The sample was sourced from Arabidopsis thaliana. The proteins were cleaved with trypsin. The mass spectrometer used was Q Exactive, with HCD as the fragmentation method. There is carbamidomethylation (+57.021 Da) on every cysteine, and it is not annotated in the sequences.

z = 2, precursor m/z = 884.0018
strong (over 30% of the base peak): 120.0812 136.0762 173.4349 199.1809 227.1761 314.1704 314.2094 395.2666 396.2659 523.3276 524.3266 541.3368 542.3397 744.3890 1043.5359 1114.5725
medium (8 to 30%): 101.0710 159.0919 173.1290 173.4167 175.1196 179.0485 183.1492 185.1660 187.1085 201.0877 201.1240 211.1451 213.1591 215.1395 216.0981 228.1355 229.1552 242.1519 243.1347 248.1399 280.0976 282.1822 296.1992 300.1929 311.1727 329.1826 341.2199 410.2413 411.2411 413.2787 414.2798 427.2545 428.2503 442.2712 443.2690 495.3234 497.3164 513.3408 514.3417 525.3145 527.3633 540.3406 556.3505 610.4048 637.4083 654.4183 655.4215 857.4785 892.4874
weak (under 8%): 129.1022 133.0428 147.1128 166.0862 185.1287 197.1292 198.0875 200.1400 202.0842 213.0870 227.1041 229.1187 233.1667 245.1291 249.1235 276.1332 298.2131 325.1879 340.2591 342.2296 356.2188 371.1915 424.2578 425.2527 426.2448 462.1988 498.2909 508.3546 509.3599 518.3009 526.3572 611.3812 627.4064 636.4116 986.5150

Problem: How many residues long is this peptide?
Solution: It has 16 residues.

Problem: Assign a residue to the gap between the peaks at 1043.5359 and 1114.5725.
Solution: gap=71.0366; residue=alanine (A); residue mass=71.0371

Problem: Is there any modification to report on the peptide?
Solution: No.

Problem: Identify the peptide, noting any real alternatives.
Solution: LLLEALAGELPEETIR
Estimated confidence: 99%

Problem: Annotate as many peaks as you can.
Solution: 175.1196 [y(1) +R], 518.3009 [y(4) +ETI], 744.3890 [y(6) +PE], 857.4785 [y(7) +L], 986.5150 [y(8) +E], 1043.5359 [y(9) +G], 1114.5725 [y(10) +A], 227.1761 [b(2) +LL], 340.2591 [b(3) +L], 540.3406 [b(5) +EA], 199.1809 [a(2)]

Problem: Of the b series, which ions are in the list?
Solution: b2, b3 and b5.